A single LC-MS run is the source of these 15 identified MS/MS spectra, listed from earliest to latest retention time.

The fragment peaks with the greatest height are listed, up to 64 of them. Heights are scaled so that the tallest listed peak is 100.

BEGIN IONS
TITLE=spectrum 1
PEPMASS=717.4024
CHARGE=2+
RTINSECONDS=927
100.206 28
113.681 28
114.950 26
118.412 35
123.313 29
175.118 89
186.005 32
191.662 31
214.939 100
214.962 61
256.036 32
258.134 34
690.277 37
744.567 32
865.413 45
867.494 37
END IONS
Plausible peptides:
1. VLTVRPSNPASHR [high]
Modifications: none
Chemical formula: C61H104N22O18
Error: +0.2 ppm
Intensity explained: 25%
Order not fixed by the main ion series: V1-R5, P6-N8, P9-H12
Fragment annotation:
175.12 y_1
865.41 y_8
867.49 b_8

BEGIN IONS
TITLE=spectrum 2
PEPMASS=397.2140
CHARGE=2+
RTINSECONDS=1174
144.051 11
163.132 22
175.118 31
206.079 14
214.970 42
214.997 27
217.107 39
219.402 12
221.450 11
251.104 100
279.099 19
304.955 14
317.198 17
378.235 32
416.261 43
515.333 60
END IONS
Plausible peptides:
1. DYVVAAR [high]
Modifications: none
Chemical formula: C35H56N10O11
Error: +0.6 ppm
Intensity explained: 55%
Order not fixed by the main ion series: D1-Y2
Fragment annotation:
175.12 y_1
251.10 a_2
279.10 b_2
317.20 y_3
416.26 y_4
515.33 y_5

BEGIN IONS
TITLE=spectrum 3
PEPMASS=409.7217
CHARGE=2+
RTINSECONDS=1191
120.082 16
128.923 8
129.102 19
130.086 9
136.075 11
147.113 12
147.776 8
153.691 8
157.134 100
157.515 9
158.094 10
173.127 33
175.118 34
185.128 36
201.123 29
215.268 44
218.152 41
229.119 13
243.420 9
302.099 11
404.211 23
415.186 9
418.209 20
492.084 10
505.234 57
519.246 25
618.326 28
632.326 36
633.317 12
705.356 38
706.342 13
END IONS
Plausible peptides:
1. LSLSAGDR [very high]
Modifications: none
Chemical formula: C33H59N11O13
Error: -0.7 ppm
Intensity explained: 34%
Order not fixed by the main ion series: A5-D7
Fragment annotation:
158.09 y_1-NH3
173.13 a_2
175.12 y_1
201.12 b_2
418.21 y_4
505.23 y_5
618.33 y_6
705.36 y_7

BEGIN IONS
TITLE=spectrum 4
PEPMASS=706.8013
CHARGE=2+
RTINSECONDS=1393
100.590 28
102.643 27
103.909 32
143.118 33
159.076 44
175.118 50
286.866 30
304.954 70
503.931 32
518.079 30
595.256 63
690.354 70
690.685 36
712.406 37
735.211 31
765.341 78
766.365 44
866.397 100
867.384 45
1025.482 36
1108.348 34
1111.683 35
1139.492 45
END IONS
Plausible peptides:
1. TGDDGTTGLSDMSR [high]
Modifications: none
Chemical formula: C53H89N17O26S
Error: -0.3 ppm
Intensity explained: 23%
Order not fixed by the main ion series: T1-G2, D4-T6, T7-S13
Fragment annotation:
159.08 b_2
175.12 y_1
866.40 y_8
1139.49 y_11

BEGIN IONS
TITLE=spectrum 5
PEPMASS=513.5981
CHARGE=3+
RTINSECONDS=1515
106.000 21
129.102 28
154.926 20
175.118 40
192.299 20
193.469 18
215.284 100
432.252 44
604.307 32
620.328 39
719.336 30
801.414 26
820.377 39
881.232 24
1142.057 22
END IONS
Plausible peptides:
1. KLYSQVTDGDSGLR [high]
Modifications: none
Chemical formula: C65H107N19O24
Error: -0.8 ppm
Intensity explained: 45%
Order not fixed by the main ion series: K1-Q5, G9-D10, S11-L13
Fragment annotation:
175.12 y_1
432.25 y_4
604.31 y_6
620.33 b_5
719.34 y_7
820.38 y_8

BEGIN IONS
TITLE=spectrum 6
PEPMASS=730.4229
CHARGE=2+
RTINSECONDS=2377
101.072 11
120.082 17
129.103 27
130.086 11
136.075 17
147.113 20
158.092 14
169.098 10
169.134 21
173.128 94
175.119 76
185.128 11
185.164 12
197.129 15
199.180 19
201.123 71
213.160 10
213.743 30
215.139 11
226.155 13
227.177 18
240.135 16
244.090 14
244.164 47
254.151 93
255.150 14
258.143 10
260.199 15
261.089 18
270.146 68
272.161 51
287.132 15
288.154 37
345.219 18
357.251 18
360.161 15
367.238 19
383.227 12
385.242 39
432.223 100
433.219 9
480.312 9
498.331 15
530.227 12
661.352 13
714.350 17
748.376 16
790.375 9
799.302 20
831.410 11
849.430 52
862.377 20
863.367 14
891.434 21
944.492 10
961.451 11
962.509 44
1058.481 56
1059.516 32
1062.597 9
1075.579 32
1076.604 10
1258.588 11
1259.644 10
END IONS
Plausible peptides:
1. ASIIILTSGTTGTPK [very high]
Modifications: none
Chemical formula: C64H114N16O22
Error: +1.3 ppm
Intensity explained: 35%
Order not fixed by the main ion series: A1-I3, G9-G12
Fragment annotation:
129.10 y_1-H2O
130.09 y_1-NH3
147.11 y_1
226.16 y_2-H2O
244.16 y_2
254.15 b_3-H2O
272.16 b_3
345.22 y_3
357.25 a_4
367.24 b_4-H2O
385.24 b_4
480.31 b_5-H2O
498.33 b_5
661.35 y_7
748.38 y_8
831.41 y_9-H2O
849.43 y_9
944.49 y_10-H2O
962.51 y_10
1075.58 y_11

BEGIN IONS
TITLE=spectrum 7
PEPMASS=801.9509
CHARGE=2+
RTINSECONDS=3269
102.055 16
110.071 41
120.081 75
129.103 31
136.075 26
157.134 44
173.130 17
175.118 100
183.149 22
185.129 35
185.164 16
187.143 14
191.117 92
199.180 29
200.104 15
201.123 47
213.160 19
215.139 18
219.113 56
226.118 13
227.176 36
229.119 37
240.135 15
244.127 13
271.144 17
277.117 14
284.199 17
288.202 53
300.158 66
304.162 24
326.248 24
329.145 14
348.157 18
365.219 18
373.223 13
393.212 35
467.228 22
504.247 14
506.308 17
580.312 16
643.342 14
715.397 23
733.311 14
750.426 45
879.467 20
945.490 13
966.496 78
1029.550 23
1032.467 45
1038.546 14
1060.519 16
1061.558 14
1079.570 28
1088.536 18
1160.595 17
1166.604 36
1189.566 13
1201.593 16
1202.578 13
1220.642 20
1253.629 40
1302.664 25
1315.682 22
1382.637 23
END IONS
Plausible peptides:
1. (pyro)-QAPILALGGRPEELR [high]
Modifications: cyclisation to pyroglutamate on the N-terminus
Chemical formula: C71H119N21O21
Error: -1.1 ppm
Intensity explained: 13%
Order not fixed by the main ion series: Q1-I4, L5-R10, P11-E13
Fragment annotation:
102.06 imm E
175.12 y_1
288.20 y_2
365.22 a_4
393.21 b_4
643.34 y_5
Another precursor seems to contribute: AFESSLSEGLLYER (2+), giving b_2 219.11, y_2 304.16, b_3 348.16, y_4 580.31, y_9 1079.57, y_10 1166.60, y_11 1253.63

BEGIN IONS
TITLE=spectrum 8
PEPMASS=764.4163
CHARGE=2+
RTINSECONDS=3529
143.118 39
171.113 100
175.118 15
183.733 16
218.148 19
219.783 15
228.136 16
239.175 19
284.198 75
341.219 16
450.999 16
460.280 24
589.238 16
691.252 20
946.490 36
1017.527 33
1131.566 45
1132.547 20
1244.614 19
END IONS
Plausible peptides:
1. VALLNAEEEVELAK [very high]
Modifications: none
Chemical formula: C67H114N16O24
Error: -0.7 ppm
Intensity explained: 75%
Order not fixed by the main ion series: V1-A2, E7-V10, E11-L12, A13-K14
Fragment annotation:
143.12 a_2
171.11 b_2
218.15 y_2
228.14 internal-LN
284.20 b_3
341.22 internal-LLN
460.28 y_4
946.49 y_8
1017.53 y_9
1131.57 y_10
1244.61 y_11

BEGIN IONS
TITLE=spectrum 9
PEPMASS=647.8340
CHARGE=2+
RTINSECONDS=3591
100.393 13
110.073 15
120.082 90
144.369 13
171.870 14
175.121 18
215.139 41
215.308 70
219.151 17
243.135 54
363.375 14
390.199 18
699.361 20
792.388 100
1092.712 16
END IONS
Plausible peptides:
1. EIFIPGGQMFR [high]
Modifications: none
Chemical formula: C60H91N15O15S
Error: -0.4 ppm
Intensity explained: 62%
Order not fixed by the main ion series: E1-I2, P5-F10
Fragment annotation:
120.08 imm F
175.12 y_1
215.14 a_2
243.14 b_2
390.20 b_3
792.39 y_7

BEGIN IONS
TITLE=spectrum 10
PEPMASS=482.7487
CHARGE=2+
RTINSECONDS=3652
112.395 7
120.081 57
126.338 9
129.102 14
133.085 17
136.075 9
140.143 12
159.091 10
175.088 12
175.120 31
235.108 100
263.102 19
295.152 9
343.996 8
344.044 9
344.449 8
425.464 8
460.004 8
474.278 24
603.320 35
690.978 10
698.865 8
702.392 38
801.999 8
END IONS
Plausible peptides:
1. DFVEWLR [very high]
Modifications: none
Chemical formula: C46H65N11O12
Error: +1.5 ppm
Intensity explained: 67%
Order not fixed by the main ion series: D1-F2, W5-L6
Fragment annotation:
120.08 imm F
159.09 imm W
175.12 y_1
235.11 a_2
263.10 b_2
474.28 y_3
603.32 y_4
702.39 y_5

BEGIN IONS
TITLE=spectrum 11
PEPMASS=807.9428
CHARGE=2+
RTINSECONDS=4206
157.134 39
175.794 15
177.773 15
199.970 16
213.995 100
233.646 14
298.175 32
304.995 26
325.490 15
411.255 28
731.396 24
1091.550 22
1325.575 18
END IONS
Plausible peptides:
1. SPILLAGMTPTTVDAK [high]
Modifications: none
Chemical formula: C71H123N17O23S
Error: +0.7 ppm
Intensity explained: 29%
Order not fixed by the main ion series: S1-I3, A6-T9, P10-K16
Fragment annotation:
298.18 b_3
411.26 b_4
731.40 y_7
1091.55 y_11

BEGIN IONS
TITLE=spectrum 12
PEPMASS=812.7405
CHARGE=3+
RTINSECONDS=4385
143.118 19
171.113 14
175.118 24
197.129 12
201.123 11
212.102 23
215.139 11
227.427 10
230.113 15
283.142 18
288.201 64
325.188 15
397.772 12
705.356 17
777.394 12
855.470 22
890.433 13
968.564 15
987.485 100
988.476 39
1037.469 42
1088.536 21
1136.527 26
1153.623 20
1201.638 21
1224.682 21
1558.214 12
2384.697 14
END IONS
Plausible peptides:
1. TPVQDYFGEVVLTPNASGGTDLR [high]
Modifications: none
Chemical formula: C107H166N28O37
Error: +1.1 ppm
Intensity explained: 65%
Order not fixed by the main ion series: T1-E9, N15-A16, S17-D21
Fragment annotation:
171.11 a_2
175.12 y_1
197.13 internal-PV
212.10 internal-PN
215.14 internal-LT
283.14 internal-PNA
288.20 y_2
325.19 internal-PVQ
705.36 y_7
890.43 y_9
987.49 y_10
1037.47 b_9
1088.54 y_11
1136.53 b_10
1201.64 y_12

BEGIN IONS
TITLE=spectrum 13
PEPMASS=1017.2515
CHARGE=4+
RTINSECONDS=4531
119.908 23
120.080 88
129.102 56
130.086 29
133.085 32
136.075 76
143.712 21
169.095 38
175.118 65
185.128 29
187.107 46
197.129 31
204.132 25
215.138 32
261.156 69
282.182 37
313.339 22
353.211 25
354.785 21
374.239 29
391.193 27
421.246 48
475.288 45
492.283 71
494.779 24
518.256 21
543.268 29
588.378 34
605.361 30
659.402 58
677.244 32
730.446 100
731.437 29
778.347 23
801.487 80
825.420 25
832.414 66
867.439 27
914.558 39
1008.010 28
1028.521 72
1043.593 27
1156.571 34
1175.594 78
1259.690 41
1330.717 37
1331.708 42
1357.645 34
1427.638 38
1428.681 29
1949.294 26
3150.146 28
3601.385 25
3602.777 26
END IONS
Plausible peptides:
1. SGKPTVDFPVFPDYGEDVYYSVSSVATDELAAALTIGGK [high]
Modifications: none
Chemical formula: C185H277N41O62
Error: -0.3 ppm
Intensity explained: 54%
Order not fixed by the main ion series: S1-F8, P9-F11, P12-V25, T27-D28, G38-K39
Fragment annotation:
120.08 imm F
129.10 y_1-H2O
130.09 y_1-NH3
136.08 imm Y
185.13 internal-LA
187.11 y_2-NH3
197.13 internal-PV
204.13 y_2
215.14 internal-LT
261.16 y_3
374.24 y_4
475.29 y_5
588.38 y_6
659.40 y_7
677.24 internal-PDYGED
730.45 y_8
801.49 y_9
832.41 b_8
914.56 y_10
1043.59 y_11
1156.57 y_23-H2O++
1175.59 b_11
1259.69 y_13
1330.72 y_14

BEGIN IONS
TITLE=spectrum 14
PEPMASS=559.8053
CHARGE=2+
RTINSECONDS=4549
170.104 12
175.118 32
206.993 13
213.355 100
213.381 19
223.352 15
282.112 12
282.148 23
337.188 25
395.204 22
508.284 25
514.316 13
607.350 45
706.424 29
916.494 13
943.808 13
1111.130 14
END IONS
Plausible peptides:
1. (pyro)-QVAMVVLGYR [very high]
Modifications: cyclisation to pyroglutamate on the N-terminus
Chemical formula: C51H83N13O13S
Error: +0.6 ppm
Intensity explained: 42%
Order not fixed by the main ion series: Q1-A3, G8-Y9
Fragment annotation:
175.12 y_1
282.15 b_3
395.20 y_3
508.28 y_4
607.35 y_5
706.42 y_6

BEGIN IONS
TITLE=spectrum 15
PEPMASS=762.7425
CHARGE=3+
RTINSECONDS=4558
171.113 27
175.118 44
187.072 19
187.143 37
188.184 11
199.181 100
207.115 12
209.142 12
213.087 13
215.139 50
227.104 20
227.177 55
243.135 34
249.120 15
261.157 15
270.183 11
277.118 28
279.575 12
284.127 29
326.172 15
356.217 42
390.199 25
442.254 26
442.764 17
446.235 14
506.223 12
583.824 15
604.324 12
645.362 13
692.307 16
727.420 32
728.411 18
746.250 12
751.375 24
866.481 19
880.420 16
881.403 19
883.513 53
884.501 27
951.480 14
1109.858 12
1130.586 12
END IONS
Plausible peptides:
1. LIELFELFDPADPEVVAGRR [high]
Modifications: none
Chemical formula: C105H164N26O31
Error: +0.0 ppm
Intensity explained: 42%
Order not fixed by the main ion series: L4-D9, P10-D12, P13-R19
Fragment annotation:
175.12 y_1
199.18 a_2
227.18 b_2
284.13 internal-DPA
326.17 internal-PEV
356.22 b_3
390.20 internal-ELF
442.25 y_8++
583.82 y_11++
866.48 y_8-NH3
883.51 y_8
Another precursor seems to contribute: VAVPPNLAGAAQEALEAYAAAER (3+), giving b_2 171.11, b_3 270.18, y_4 446.24, y_7 751.38, y_8 880.42

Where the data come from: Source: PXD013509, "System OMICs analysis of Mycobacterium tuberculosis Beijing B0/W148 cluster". Source species: Mycobacterium tuberculosis. Conditions of this sample: material: cells; medium: Middlebrook 7H9 with OADC; extract: whole-cell lysate, in-gel trypsin digest. Proteins were subjected to digestion with trypsin. Instrument for these spectra: Q Exactive.